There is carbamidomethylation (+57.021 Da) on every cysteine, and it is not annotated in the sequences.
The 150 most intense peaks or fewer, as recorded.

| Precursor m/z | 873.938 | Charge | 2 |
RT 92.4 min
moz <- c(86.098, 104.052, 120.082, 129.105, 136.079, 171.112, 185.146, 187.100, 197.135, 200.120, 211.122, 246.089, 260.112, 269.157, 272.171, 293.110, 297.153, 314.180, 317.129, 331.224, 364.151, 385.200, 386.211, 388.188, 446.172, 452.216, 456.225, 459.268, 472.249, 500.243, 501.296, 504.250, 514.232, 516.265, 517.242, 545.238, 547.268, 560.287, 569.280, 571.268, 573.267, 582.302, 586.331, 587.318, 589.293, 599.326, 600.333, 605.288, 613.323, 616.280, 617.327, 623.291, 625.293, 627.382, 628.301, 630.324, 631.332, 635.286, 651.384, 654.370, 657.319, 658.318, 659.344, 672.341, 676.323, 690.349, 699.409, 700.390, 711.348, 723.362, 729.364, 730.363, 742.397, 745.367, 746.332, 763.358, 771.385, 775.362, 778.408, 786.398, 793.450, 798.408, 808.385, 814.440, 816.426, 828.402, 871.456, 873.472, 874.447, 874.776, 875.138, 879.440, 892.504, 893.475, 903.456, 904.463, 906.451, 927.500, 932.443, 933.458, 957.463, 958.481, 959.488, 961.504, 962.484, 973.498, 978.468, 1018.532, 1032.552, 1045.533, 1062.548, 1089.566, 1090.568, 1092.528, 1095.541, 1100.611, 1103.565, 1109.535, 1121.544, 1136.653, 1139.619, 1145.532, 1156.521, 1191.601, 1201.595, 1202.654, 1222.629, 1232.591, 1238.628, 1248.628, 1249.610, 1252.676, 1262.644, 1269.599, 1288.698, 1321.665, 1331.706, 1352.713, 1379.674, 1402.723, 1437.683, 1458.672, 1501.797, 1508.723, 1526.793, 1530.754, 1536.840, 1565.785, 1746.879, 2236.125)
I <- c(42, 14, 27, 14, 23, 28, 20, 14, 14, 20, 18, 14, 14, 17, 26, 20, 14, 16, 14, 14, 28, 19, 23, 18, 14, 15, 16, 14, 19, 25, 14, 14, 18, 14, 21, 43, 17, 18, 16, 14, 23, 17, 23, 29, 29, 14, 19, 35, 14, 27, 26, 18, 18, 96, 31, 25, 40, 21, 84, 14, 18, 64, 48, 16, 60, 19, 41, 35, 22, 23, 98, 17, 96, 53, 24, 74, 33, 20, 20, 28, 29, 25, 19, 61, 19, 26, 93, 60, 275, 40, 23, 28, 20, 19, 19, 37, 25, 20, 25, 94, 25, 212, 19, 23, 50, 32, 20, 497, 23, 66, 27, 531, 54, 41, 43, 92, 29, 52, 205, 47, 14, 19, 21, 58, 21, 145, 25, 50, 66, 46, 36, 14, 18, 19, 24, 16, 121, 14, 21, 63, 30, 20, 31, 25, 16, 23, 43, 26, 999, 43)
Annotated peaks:
y2 +PR: 272.171
y3 +N: 386.211
y5 +SL: 586.331
y6 +L: 699.409
y7 +D: 814.440
y8 +F: 961.504
y9 +G: 1018.532
y10 +A: 1089.566
y11 +I: 1202.654
y12 +E: 1331.706
y13 +A: 1402.723
b6: 545.238
b7 +I: 658.318
b8 +A: 729.364
b10 +GF: 933.458
y8-H2O++: 472.249
b8-H2O: 711.348
b15-NH3: 1458.672
a2: 129.105
a6: 517.242
a7: 630.324
parent: 1746.879
internal GGM: 246.089
internal GGMA: 317.129
immonium L/I: 86.098
immonium M: 104.052
immonium F: 120.082
b8 isotope: 730.363
y10 isotope: 1090.568
First choice: VGGMAEIAGFDLSLNPR (prob. 90%)
Share of listed intensity explained: 43%
Backbone bonds with an ion: 11 of 16
Residues the ladder does not order: V1-M4, S13-L14, P16-R17

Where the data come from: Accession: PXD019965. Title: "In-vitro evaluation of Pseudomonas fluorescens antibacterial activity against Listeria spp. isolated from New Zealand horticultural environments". The sample was taken from Pseudomonas fluorescens. Sample conditions: material: cells; medium: BHI broth; time: 24 h growth; extract: whole-cell lysate, tryptic digest. Digestion was done with trypsin. Instrument for these spectra: TripleTOF 6600.